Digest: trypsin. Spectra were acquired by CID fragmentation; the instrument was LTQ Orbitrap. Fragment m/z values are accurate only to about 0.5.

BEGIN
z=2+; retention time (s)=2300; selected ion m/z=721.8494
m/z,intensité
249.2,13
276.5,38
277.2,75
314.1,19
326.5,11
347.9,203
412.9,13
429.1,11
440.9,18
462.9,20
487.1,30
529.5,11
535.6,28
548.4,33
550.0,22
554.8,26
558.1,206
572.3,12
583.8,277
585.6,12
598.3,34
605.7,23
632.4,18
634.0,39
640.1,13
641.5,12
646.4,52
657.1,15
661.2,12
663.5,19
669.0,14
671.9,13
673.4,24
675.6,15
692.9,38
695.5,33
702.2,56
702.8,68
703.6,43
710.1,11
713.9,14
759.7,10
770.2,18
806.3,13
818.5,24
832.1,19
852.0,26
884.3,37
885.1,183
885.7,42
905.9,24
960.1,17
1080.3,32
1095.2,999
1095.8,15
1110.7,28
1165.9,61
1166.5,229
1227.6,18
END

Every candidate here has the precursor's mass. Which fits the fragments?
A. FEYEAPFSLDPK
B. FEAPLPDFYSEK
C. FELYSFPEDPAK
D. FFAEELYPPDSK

Candidate B, FEAPLPDFYSEK. A count of matched b and y ions gives 5 for A, 12 for B, 5 for C and 0 for D.

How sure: high, 99%
Assignments:
y5 673.4
y7 885.1
y9 1095.2
y9(2+) 548.4
y10 1166.5
y10(2+) 583.8
b2 277.2
b3 347.9
b5 558.1
b9 1080.3